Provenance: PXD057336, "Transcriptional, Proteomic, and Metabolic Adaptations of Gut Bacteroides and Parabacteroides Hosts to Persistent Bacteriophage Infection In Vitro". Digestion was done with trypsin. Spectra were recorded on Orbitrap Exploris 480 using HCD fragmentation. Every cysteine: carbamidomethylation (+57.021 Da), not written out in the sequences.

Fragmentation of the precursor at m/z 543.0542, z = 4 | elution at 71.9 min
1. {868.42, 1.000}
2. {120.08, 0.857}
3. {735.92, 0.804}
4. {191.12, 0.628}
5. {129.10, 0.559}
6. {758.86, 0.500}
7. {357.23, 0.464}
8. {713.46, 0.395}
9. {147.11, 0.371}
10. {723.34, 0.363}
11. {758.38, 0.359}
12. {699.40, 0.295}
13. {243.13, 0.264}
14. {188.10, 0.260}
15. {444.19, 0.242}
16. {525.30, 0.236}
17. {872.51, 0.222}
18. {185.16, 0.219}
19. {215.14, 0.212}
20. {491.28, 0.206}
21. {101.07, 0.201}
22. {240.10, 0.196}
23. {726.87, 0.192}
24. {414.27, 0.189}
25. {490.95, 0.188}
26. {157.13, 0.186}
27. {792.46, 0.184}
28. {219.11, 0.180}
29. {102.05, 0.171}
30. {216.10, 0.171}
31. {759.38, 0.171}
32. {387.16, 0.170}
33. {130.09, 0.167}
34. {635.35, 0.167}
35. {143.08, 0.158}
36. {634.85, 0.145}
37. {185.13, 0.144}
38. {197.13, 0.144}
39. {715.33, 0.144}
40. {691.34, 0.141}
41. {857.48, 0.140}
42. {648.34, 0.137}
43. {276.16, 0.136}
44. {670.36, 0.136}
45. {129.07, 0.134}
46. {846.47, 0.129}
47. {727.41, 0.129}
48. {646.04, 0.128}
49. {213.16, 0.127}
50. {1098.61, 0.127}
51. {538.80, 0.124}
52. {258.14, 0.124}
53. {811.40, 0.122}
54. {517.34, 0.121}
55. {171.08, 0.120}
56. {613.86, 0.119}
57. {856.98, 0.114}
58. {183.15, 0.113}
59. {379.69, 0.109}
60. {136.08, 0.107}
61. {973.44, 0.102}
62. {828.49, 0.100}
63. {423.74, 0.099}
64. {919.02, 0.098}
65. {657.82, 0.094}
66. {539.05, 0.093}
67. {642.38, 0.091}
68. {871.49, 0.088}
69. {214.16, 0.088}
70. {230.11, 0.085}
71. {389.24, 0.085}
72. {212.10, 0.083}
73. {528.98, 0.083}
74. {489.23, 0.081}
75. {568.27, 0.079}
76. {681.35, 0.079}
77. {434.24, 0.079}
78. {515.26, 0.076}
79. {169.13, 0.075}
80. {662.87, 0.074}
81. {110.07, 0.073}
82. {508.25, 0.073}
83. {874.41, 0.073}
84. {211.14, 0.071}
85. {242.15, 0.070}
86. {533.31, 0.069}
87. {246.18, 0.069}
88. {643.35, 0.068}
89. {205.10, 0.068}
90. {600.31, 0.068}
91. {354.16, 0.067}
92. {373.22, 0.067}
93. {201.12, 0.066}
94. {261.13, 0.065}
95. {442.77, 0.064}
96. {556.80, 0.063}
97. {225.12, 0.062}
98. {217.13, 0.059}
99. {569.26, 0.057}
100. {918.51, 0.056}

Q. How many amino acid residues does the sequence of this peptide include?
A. The peptide is 19 residues long.

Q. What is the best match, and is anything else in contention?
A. NTQLEIPFKGNVDPVKLEK
Confidence: 99%

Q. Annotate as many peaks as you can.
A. 147.11 y1 | 276.16 y2 | 389.24 y3 | 517.34 y4 | 713.46 y6 | 357.23 y6^2+ | 828.49 y7 | 1098.61 y10 | 613.86 y11^2+ | 735.92 y13^2+ | 490.95 y13^3+ | 792.46 y14^2+ | 856.98 y15^2+ | 216.10 b2 | 129.10 y1-H2O | 130.09 y1-NH3 | 258.14 y2-H2O | 727.41 y13-NH3^2+ | 568.27 b5-H2O | 569.26 b5-NH3 | 681.35 b6-H2O | 188.10 a2 | 538.80 precursor-NH3^4+ | 373.22 internal-PFK | 643.35 internal-PFKGNV | 101.07 Imm-Q | 102.05 Imm-E | 120.08 Imm-F | 491.28 y13^3+ isotope | 539.05 precursor-NH3^4+ isotope | 857.48 y15^2+ isotope
Likely interfering peptide: AFGYDVWTK, charge 2, m/z 543.77; its peaks: 219.11 b2 | 434.24 y3 | 533.31 y4 | 648.34 y5 | 811.40 y6 | 868.42 y7